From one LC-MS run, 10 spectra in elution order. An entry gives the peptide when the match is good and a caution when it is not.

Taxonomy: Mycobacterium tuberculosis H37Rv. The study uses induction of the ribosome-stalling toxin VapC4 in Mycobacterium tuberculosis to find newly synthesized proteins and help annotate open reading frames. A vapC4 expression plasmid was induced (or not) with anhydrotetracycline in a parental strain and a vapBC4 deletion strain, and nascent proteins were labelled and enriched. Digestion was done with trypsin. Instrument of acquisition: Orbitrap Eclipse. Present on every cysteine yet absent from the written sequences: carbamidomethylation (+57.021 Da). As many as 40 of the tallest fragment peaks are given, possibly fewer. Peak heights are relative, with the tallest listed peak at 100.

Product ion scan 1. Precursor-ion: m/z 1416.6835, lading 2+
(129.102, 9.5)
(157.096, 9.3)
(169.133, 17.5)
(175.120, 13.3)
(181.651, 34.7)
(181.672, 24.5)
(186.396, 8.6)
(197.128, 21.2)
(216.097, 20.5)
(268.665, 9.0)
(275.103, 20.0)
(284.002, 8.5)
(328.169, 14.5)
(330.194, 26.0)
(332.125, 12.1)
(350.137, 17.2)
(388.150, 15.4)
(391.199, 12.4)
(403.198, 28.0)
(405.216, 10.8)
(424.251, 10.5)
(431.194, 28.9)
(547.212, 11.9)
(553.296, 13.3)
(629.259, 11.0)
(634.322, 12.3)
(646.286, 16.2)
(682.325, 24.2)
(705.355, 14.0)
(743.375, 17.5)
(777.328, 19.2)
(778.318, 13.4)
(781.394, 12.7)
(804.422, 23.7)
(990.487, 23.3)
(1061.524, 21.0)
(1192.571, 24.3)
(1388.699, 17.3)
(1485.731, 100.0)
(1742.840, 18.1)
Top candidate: EYGVSQMPVVGAEPPVMAGEVAGSVSER
Confidence in the match: good, 90%
Other contenders: none
Fragment assignments:
129.102 → internal GV-CO
157.096 → internal GV
169.133 → internal PV-CO
175.120 → y1+
197.128 → internal PV
216.097 → internal SQ
275.103 → b2-H2O+
328.169 → internal MPV
332.125 → b3-H2O+
350.137 → b3+
391.199 → y3+
431.194 → b4-H2O+
553.296 → internal PVVGAE
634.322 → y6+
646.286 → b6-H2O+
705.355 → y7+
743.375 → y15++
777.328 → b7-H2O+
778.318 → b7-NH3+
804.422 → y8+
990.487 → y10+
1061.524 → y11+
1192.571 → y12+
1388.699 → y14+
1485.731 → y15+
1742.840 → y18+

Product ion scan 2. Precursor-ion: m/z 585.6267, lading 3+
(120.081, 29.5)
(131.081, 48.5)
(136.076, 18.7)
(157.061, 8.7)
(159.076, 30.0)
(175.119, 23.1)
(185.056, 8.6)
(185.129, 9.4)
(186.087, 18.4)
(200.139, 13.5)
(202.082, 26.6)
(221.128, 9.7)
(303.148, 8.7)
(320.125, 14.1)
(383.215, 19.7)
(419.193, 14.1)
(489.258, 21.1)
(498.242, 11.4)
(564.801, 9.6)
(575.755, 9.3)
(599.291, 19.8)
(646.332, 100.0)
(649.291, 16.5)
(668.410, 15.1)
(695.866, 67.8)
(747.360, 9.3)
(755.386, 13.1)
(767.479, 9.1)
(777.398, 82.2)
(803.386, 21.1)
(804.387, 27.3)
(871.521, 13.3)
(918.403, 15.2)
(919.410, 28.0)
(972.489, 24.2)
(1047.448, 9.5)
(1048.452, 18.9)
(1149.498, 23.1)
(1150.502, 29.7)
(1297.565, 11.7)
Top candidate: SNYVYRPASLDQWR
Confidence in the match: firm, 99%
Other contenders: none
Fragment assignments:
136.076 → imm Y
175.119 → y1+
185.056 → b2-NH3+
202.082 → b2+
489.258 → y3+
564.801 → y9++
646.332 → y10++
695.866 → y11++
777.398 → y12++
972.489 → y8+
Likely also present: SAANLFTEDGFTDAHR, 3+, precursor 584.61. Ions: b2+ 159.076, y3+ 383.215, y4+ 498.242, y5+ 599.291, y7+ 803.386, y8+ 918.403, y9+ 1047.448

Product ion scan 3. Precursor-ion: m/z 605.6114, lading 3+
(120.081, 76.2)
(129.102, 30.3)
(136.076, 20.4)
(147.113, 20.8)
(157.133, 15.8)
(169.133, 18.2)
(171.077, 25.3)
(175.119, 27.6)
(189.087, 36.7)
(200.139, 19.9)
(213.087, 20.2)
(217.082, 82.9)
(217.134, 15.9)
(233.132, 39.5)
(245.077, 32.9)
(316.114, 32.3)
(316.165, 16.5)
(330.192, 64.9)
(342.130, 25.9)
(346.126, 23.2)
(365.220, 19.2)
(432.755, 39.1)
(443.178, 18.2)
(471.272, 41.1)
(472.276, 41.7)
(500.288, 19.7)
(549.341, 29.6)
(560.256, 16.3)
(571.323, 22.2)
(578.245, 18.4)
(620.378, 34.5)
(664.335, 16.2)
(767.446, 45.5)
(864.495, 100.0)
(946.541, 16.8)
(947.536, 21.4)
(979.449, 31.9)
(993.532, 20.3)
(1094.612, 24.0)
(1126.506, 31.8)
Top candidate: M(+15.99)IDEALFDAEEKMEK
Confidence in the match: good, 90%
Other contenders: none
Fragment assignments:
120.081 → imm F
129.102 → y1-H2O+
147.113 → y1+
233.132 → a2+
664.335 → y5+
979.449 → y8+
1126.506 → y9+

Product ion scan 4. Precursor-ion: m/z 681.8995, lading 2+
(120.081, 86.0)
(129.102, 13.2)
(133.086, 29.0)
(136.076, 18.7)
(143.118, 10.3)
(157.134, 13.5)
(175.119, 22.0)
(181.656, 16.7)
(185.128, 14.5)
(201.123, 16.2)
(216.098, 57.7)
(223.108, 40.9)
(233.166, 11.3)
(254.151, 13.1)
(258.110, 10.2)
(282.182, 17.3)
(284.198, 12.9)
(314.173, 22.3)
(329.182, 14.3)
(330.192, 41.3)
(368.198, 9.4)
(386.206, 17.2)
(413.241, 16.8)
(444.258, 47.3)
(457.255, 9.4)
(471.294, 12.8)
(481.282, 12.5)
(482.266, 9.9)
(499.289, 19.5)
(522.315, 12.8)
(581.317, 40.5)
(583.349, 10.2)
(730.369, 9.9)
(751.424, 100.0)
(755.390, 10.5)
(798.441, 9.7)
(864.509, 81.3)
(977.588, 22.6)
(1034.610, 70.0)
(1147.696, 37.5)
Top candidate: SQLGLIAVHPATR
Confidence in the match: firm, 99%
Other contenders: none
Fragment assignments:
157.134 → internal IA-CO
175.119 → y1+
185.128 → internal IA
216.098 → b2+
284.198 → internal LGL
329.182 → b3+
368.198 → b4-H2O+
386.206 → b4+
444.258 → y4+
471.294 → a5+
481.282 → b5-H2O+
482.266 → b5-NH3+
499.289 → b5+
581.317 → y5+
751.424 → y7+
864.509 → y8+
977.588 → y9+
1034.610 → y10+
1147.696 → y11+

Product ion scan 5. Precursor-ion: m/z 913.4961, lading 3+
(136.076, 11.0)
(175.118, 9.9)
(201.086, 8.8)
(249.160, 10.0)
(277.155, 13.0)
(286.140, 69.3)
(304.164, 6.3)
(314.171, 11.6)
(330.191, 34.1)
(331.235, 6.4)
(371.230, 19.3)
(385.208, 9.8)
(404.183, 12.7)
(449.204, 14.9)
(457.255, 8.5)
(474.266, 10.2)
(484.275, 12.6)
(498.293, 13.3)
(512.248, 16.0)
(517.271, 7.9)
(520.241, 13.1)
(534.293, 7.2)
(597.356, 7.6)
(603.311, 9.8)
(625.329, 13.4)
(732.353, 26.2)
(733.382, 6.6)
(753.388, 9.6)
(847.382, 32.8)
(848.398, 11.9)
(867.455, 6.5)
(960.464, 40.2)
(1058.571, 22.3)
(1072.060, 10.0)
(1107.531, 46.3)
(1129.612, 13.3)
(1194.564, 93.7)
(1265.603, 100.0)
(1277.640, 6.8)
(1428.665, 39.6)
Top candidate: EALLAVPGSAAQIQLM(+15.99)APLDESSVIAK
Confidence in the match: good, 90%
Other contenders: none
Fragment assignments:
201.086 → b2+
314.171 → b3+
331.235 → y3+
498.293 → b5+
597.356 → b6+
1058.571 → y10+
1129.612 → y11+
Likely also present: IGDLYASFLDEEAVER, 2+, precursor 913.94. Ions: y1+ 175.118, b3+ 286.140, y2+ 304.164, y4+ 474.266, y5+ 603.311, y6+ 732.353, y7+ 847.382, y8+ 960.464, y9+ 1107.531, y10+ 1194.564, y11+ 1265.603, y12+ 1428.665

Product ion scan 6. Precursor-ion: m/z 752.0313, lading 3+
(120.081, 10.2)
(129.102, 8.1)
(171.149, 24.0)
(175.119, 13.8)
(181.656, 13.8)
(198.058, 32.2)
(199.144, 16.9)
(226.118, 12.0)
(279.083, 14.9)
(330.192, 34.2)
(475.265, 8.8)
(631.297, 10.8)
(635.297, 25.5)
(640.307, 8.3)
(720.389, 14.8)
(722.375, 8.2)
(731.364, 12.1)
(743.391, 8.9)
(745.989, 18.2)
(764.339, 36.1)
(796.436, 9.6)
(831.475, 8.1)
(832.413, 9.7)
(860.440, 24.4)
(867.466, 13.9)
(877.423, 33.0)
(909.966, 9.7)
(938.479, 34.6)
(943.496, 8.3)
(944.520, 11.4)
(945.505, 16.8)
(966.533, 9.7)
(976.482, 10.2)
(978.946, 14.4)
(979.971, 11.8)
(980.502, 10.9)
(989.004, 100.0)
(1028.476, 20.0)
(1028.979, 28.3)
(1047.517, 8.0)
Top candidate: VVVVDCHDNGDVDLDDLRAK
Confidence in the match: tentative, 60%
Other contenders: none
Fragment assignments:
129.102 → y1-H2O+
171.149 → a2+
199.144 → b2+
945.505 → y8+
978.946 → y17++
1028.476 → y18++
1028.979 → y18++ isotope

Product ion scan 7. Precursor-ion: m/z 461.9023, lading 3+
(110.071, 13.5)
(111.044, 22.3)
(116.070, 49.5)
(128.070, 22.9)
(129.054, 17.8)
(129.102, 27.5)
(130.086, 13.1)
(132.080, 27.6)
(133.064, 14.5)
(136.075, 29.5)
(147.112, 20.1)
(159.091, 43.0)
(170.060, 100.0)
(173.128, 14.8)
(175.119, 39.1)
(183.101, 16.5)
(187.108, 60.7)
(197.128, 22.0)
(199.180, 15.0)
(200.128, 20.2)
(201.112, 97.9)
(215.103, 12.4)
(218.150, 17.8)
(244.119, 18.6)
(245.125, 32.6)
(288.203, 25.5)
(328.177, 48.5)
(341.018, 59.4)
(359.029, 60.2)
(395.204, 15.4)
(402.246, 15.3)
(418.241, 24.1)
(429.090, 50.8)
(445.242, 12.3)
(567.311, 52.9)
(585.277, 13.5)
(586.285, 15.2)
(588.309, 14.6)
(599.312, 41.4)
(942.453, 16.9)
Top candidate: WLRPTAYM(+15.99)MAK
Confidence in the match: tentative, 55%
Other contenders: WLRPTAYMM(+15.99)AK (speculative, 35%)
The doubt is over which residue is modified.
Fragment assignments (first sequence):
129.102 → y1-H2O+
130.086 → y1-NH3+
136.075 → imm Y
147.112 → y1+
159.091 → imm W
218.150 → y2+
567.311 → y10-CH4SO++
599.312 → y10++

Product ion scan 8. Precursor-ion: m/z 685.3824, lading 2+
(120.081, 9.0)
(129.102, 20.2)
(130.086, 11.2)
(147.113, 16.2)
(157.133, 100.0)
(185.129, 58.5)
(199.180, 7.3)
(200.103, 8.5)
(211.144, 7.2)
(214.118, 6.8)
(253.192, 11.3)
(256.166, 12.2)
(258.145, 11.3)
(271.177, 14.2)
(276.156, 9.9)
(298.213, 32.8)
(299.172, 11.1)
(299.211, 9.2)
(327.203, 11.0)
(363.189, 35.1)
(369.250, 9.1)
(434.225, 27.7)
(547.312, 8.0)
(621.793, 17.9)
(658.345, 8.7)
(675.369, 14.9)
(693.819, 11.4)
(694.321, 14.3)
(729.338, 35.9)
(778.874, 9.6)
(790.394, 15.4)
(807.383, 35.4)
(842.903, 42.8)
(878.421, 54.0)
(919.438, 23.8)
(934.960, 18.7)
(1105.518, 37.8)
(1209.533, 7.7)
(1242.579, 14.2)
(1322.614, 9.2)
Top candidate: NFLAHVGTVNVAK
Confidence in the match: tentative, 60%
Other contenders: none
Fragment assignments:
120.081 → imm F
129.102 → y1-H2O+
130.086 → y1-NH3+
147.113 → y1+
Likely also present: ALIAAGVAGSHWEDQLASEK, 3+, precursor 685.02. Ions: b2+ 185.129, y2+ 276.156, b3+ 298.213, y3+ 363.189, b4+ 369.250, y4+ 434.225, y5+ 547.312, y6+ 675.369, y7+ 790.394, y8+ 919.438, y9+ 1105.518, y10+ 1242.579

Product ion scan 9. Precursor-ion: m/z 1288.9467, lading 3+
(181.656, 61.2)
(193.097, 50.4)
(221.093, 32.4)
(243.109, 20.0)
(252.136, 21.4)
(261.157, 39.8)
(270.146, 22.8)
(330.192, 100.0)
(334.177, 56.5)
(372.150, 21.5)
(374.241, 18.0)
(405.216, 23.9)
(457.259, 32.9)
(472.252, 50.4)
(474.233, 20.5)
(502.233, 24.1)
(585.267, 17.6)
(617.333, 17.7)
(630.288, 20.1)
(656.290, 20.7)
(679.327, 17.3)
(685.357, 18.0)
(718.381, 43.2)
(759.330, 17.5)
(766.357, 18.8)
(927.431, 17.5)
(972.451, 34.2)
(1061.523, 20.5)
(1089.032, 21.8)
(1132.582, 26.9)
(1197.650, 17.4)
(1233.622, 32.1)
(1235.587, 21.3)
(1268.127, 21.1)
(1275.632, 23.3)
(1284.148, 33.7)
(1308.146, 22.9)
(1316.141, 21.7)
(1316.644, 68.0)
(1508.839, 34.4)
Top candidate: GYLANQENVM(+15.99)NPATWSGTGVVASHMTATEITNELNK
Confidence in the match: tentative, 60%
Other contenders: GYLANQENVMNPATWSGTGVVASHM(+15.99)TATEITNELNK (speculative, 30%)
The doubt is over which residue is modified.
Fragment assignments (first sequence):
193.097 → a2+
221.093 → b2+
252.136 → internal PAT-H2O
261.157 → y2+
270.146 → internal PAT
334.177 → b3+
372.150 → internal NQE
374.241 → y3+
405.216 → b4+
502.233 → b5-NH3+
617.333 → y5+
630.288 → b6-NH3+
718.381 → y6+
759.330 → b7-NH3+
972.451 → b9-NH3+
1132.582 → y10+
1233.622 → y11+
1308.146 → y25++

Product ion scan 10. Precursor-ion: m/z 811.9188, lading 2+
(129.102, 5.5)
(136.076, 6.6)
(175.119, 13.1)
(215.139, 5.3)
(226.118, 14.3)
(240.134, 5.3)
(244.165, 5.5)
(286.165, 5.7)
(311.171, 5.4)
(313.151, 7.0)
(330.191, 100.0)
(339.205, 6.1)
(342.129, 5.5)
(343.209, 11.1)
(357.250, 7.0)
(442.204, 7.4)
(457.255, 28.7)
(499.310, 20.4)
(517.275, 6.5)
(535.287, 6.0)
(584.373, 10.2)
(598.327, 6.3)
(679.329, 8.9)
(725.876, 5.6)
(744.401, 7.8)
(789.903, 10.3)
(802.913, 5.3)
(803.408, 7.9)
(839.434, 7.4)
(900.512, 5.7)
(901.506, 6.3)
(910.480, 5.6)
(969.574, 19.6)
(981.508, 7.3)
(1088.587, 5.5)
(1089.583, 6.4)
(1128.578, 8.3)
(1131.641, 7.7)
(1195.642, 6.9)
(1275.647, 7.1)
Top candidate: TASAFFAAELDRPAR
Confidence in the match: good, 90%
Other contenders: none
Fragment assignments:
175.119 → y1+
313.151 → b4-H2O+
343.209 → y3+
499.310 → y4+
725.876 → y13++
802.913 → prec-H2O++
803.408 → prec-NH3++
839.434 → y7-NH3+
910.480 → y8-NH3+
981.508 → y9-NH3+
1128.578 → y10-NH3+
1275.647 → y11-NH3+